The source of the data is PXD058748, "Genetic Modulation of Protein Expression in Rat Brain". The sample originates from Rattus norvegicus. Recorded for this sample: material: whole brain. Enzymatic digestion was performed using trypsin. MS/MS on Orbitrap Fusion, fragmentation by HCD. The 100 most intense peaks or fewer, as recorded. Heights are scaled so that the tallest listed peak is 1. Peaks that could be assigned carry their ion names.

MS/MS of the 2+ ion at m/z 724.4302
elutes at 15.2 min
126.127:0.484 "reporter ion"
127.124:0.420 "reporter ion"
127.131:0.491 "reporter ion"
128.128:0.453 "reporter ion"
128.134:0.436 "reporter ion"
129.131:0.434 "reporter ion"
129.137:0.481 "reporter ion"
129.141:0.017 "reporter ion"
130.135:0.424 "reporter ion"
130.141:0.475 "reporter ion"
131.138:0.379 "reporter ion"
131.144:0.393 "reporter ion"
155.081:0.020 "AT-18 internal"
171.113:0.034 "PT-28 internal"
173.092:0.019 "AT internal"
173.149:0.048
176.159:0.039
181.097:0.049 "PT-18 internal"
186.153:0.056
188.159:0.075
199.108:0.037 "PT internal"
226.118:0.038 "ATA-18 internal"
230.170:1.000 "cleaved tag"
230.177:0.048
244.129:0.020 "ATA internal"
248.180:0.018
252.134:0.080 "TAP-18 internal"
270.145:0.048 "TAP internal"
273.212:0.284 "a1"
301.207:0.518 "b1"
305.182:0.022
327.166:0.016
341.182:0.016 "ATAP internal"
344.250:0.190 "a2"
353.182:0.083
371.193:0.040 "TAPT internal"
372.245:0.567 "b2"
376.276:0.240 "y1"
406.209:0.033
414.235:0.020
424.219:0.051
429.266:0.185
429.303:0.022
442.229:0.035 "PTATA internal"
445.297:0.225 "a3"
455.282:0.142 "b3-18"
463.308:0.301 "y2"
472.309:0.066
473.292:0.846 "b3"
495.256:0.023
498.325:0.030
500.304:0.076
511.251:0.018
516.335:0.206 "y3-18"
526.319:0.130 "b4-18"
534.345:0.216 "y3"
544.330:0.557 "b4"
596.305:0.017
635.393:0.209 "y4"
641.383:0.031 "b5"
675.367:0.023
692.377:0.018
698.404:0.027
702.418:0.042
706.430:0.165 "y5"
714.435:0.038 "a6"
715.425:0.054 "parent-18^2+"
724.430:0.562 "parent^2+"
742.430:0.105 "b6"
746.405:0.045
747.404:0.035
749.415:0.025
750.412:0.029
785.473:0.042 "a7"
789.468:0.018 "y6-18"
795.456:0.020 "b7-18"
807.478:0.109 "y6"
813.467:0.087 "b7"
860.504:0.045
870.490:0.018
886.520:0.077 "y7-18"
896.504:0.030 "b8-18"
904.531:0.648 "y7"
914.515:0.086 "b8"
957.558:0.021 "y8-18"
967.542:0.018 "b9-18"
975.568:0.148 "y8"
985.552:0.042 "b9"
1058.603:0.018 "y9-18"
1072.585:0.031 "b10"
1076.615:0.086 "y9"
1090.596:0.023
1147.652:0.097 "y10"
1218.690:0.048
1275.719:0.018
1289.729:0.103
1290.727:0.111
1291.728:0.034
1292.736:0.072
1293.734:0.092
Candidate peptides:
  [TMT6plex]-AATAPTATASK[TMT6plex] | almost certain
Elemental formula: C57[13C]8H112N14[15N]2O20 | Error: +0.7 ppm | Intensity explained: 88% | Protein: Protein piccolo (Pclo, Q9JKS6) | Residues: 598-608 | Species: Rattus norvegicus